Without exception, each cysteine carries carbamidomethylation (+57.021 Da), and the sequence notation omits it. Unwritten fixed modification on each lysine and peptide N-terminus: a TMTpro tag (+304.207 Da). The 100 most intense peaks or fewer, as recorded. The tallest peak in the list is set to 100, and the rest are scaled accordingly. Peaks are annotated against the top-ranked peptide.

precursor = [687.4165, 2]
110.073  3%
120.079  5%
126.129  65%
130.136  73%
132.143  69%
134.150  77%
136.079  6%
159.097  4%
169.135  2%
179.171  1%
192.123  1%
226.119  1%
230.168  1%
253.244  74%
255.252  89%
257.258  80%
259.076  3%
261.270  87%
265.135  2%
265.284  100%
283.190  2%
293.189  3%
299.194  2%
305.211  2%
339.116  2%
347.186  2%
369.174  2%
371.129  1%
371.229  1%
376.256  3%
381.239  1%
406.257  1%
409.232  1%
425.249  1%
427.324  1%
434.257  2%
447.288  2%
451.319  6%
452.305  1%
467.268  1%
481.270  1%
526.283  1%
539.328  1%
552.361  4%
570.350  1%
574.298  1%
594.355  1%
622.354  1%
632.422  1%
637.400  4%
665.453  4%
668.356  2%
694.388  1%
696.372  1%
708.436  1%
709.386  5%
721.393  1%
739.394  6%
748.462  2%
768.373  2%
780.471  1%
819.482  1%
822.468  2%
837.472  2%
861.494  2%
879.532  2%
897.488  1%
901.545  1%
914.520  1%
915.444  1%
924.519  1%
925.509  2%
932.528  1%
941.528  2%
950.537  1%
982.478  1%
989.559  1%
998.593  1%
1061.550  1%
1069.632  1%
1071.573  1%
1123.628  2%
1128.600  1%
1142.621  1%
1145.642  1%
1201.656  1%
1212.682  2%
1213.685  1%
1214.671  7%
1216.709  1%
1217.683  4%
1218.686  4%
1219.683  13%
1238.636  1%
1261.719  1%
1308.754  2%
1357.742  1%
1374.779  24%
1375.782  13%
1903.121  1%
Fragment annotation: y1 = 451.319, y2 = 552.361, y3 = 665.453, y4 = 780.471, y6 = 998.593, b1 = 376.256, b2 = 447.288, b3 = 594.355, b4 = 709.386, b5 = 822.468, F immonium = 120.079, tag reporter = 126.129, tag reporter = 130.136, tag reporter = 132.143, tag reporter = 134.150
Best match: AAFDLTK
Match probability: 0.75
Lower-ranked matches: other - 0.25

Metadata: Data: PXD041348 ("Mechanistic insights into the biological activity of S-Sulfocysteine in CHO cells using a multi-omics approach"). The material is from Cricetulus griseus. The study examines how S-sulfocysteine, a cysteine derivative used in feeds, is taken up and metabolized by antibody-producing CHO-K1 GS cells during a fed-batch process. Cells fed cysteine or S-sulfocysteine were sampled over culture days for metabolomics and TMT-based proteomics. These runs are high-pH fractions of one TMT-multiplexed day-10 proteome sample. Recorded for this sample: run type: fraction series; strain: CHO-K1 GS; material: cells; extract: tryptic peptides, high pH reversed-phase fraction; fraction: fraction 3. Proteins were subjected to digestion with trypsin. Instrument of acquisition: timsTOF Pro.